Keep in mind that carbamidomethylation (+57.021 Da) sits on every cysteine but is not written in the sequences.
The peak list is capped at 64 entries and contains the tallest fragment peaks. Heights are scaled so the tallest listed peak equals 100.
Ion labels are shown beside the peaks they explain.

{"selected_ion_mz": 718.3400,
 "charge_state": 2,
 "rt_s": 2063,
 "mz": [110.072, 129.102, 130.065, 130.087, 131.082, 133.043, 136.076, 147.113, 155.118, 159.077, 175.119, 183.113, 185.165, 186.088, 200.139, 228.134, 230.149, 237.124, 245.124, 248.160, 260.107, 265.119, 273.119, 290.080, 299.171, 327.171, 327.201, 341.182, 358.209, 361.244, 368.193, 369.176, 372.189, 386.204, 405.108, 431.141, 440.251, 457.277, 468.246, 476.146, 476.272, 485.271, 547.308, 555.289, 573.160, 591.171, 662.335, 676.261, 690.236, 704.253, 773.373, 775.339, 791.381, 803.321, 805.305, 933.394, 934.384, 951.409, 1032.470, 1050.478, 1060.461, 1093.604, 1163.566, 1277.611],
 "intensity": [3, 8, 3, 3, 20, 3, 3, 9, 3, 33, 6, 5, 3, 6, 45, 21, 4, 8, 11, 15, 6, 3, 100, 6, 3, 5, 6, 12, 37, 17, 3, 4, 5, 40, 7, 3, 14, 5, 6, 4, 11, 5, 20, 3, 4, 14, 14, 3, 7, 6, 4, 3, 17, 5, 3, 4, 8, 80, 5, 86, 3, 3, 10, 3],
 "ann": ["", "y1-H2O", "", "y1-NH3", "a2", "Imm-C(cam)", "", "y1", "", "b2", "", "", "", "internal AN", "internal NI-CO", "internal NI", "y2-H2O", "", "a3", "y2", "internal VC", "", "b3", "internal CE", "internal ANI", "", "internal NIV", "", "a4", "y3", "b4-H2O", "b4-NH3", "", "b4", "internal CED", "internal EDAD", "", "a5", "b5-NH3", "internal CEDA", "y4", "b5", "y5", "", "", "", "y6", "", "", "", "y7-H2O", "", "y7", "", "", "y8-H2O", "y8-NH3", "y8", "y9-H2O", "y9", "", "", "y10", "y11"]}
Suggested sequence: SANIVCEDADLTK (prob. 99%)
Formula: C58H98N16O24S; Monoisotopic mass: 1434.6661 Da; Explained intensity: 85%; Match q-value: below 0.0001; Protein: Aldehyde dehydrogenase (FRAAL4196, Q0RI34); Position in protein: 261-273; Species: Frankia alni; Order taken from the database: S1-A2

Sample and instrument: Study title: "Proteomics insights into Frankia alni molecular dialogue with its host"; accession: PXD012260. In terms of species, the sample is from Frankia alni ACN14a. Sample conditions: strain: ACN14a. Peptides were generated by digestion with trypsin. The experiment used Q Exactive as its mass spectrometer.